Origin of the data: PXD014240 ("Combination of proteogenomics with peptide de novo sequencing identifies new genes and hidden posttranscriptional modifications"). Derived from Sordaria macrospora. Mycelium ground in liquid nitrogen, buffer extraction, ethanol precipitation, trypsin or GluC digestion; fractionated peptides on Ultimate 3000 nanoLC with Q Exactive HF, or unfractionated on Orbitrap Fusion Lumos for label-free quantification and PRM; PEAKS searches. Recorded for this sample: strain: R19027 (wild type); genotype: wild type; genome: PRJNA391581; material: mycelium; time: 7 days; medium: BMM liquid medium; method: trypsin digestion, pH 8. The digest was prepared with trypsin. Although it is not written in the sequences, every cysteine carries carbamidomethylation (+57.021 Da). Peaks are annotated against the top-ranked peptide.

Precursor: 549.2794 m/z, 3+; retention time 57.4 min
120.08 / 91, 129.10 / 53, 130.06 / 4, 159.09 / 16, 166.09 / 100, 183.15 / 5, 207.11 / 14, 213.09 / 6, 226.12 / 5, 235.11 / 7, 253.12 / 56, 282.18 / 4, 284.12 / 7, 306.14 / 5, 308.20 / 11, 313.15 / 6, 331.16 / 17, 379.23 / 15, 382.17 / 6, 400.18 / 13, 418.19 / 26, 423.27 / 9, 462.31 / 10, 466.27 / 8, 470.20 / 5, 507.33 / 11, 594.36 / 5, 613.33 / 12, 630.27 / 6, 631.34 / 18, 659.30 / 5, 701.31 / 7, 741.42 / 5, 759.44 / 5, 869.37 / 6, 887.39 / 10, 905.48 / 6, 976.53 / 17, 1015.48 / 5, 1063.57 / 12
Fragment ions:
  120.08 imm. F
  159.09 imm. W
  166.09 y1
  213.09 internal-PD
  235.11 y2-H2O
  253.12 y2
  282.18 internal-PLA
  284.12 internal-PDA
  306.14 y3-H2O
  308.20 internal-PPL
  313.15 b3-H2O
  331.16 b3
  379.23 internal-PPLA
  400.18 b4-H2O
  418.19 b4
  466.27 internal-PPLAS
  470.20 internal-PDAW
  613.33 y6-H2O
  630.27 b6
  631.34 y6
  701.31 b7
  759.44 y7
  869.37 b8-H2O
  887.39 b8
  1015.48 b9
Peptide call: SDKSPDAWKPPLASF (firm)
Cleavages seen: 8 of 14
Species: Sordaria macrospora
Measured neutral mass: 1644.816 Da
Peptide ends: one end was not made by the enzyme
Order not fixed by the main ion series: S1-K3, P5-D6, P10-A13